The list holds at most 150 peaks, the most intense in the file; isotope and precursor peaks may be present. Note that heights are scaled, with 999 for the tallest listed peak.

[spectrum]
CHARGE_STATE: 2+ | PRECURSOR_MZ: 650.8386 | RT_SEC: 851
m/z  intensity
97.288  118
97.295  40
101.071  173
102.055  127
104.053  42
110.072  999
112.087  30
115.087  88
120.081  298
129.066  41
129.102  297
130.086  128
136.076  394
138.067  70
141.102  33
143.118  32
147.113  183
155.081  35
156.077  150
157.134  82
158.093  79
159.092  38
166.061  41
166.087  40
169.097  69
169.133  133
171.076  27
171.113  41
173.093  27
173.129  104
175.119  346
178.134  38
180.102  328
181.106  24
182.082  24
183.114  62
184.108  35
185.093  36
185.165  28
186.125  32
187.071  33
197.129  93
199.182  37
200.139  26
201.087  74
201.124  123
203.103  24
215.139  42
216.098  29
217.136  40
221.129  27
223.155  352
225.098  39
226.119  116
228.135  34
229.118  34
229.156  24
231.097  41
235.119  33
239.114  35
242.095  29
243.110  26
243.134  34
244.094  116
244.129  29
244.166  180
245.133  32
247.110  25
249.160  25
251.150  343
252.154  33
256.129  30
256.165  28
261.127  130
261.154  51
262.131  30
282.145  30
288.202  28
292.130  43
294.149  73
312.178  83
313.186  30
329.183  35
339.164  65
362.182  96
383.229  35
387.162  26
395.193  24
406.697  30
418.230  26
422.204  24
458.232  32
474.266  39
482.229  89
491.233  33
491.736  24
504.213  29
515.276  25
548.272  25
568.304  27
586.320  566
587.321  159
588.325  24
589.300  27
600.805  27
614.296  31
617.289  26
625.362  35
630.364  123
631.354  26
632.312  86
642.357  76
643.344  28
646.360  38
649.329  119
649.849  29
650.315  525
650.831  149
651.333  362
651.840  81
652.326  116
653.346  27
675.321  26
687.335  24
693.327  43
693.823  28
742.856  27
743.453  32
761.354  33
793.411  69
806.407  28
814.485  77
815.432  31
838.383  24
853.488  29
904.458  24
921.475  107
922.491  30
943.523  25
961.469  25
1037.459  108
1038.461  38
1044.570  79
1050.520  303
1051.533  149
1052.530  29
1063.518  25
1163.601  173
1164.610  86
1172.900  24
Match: HLEQFATEGLR, 99%
Molecular formula: C57H89N17O18
Theoretical neutral mass: 1299.6571 Da
Mass error: +4.2 ppm
Bonds covered: 7 of 10
Protein: Phospholipid-transporting ATPase IA (ATP8A1, Q9Y2Q0)
Protein positions: 595-605
Protein's organism: Homo sapiens
Neutral mass: 1299.663 Da
Order not shown by the fragments: F5-T7, E8-G9
Ion assignments: 101.071 [immonium Q] | 102.055 [immonium E] | 110.072 [immonium H] | 112.087 [immonium R-NH3] | 120.081 [immonium F] | 158.093 [y(1)-NH3] | 175.119 [y(1)] | 223.155 [a(2)] | 251.150 [b(2)] | 252.154 [b(2) 13C] | 288.202 [y(2)] | 362.182 [b(3)-H2O] | 474.266 [y(4)] | 650.831 [prec++] | 793.411 [y(7)] | 904.458 [y(8)-NH3] | 921.475 [y(8)] | 1050.520 [y(9)] | 1163.601 [y(10)] | 1164.610 [y(10) 13C]

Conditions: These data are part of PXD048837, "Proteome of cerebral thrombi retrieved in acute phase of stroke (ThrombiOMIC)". The sample was taken from Homo sapiens. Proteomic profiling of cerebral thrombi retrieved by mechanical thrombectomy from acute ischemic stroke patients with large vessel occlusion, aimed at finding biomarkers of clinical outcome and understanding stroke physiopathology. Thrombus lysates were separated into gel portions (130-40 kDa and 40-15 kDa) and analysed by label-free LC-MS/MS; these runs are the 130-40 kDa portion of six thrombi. Sample conditions: material: cerebral thrombus; clinical group: acute ischemic stroke with large vessel occlusion; treatment: mechanical thrombectomy; extract: gel portion 130-40 kDa, in-gel tryptic digest. The peptides result from digestion with trypsin. Spectra were acquired by HCD fragmentation; the instrument was Q Exactive.